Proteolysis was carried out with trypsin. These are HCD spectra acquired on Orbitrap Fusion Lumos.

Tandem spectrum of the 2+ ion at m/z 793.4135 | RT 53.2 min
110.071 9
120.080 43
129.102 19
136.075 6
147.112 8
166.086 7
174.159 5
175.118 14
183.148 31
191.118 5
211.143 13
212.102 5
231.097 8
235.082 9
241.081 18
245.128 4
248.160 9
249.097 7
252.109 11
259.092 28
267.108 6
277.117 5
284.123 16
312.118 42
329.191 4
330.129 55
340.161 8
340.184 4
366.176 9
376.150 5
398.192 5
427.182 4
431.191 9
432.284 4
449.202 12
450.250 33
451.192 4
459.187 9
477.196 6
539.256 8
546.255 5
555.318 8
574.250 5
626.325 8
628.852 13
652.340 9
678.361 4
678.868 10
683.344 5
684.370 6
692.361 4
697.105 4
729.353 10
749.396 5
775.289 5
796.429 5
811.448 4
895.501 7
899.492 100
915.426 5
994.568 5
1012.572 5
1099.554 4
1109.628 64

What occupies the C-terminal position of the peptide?
Lysine (K)

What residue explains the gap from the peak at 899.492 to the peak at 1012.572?
Subtraction gives 113.080, which matches the residue mass of leucine or isoleucine (L/I) (113.084).

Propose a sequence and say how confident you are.
EEAFPIPNQQAITK - 99%

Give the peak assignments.
imm(F) (120.080), y1-H2O (129.102), y1 (147.112), int. PI-CO (183.148), int. PI (211.143), int. PN (212.102), a2 (231.097), b2-H2O (241.081), int. FP (245.128), y2 (248.160), b2 (259.092), b3-H2O (312.118), b3 (330.129), int. PNQ (340.161), y4 (432.284), a4 (449.202), y8 2+ (450.250), b4-H2O (459.187), b4 (477.196), int. PNQQA (539.256), a5 (546.255), y10 2+ (555.318), b5 (574.250), y11 2+ (628.852), int. PNQQAI (652.340), y8 (899.492), y9-H2O (994.568), y9 (1012.572), y10 (1109.628)